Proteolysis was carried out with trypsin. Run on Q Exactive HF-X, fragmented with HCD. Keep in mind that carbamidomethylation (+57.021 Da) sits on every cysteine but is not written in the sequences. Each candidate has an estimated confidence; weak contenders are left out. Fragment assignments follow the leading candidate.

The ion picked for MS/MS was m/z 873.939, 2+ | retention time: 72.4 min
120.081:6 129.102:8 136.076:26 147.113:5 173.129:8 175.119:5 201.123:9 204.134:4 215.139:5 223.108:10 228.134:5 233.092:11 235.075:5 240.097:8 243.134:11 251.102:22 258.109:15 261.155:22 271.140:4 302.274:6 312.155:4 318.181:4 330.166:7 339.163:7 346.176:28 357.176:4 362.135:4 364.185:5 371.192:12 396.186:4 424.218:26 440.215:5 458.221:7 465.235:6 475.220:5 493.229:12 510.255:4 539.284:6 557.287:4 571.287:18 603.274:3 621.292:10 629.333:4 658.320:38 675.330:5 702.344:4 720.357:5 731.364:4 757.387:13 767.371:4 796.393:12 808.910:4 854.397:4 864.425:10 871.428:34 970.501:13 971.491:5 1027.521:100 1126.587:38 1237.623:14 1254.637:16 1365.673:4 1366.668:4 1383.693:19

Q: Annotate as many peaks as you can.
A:
147.113 → y1
204.134 → y2
261.155 → y3
424.218 → y4
571.287 → y5
658.320 → y6
757.387 → y7
871.428 → y8
970.501 → y9
1027.521 → y10
1126.587 → y11
1254.637 → y12
1383.693 → y13
251.102 → b2
364.185 → b3
493.229 → b4
621.292 → b5
720.357 → b6
129.102 → y1-H2O
854.397 → y8-NH3
1237.623 → y12-NH3
1365.673 → y13-H2O
1366.668 → y13-NH3
233.092 → b2-H2O
346.176 → b3-H2O
475.220 → b4-H2O
603.274 → b5-H2O
702.344 → b6-H2O
223.108 → a2
465.235 → a4
173.129 → SI-CO internal
201.123 → SI internal
215.139 → IE-CO internal
228.134 → QV internal
240.097 → EQ-H2O internal
243.134 → IE internal
258.109 → EQ internal
271.140 → GVN internal
312.155 → SIE-H2O internal
330.166 → SIE internal
339.163 → EQV-H2O internal
357.176 → EQV internal
371.192 → IEQ internal
458.221 → SIEQ internal
120.081 → imm F
136.076 → imm Y

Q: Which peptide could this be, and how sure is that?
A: YSIEQVGVNVSFYGGK [very strong]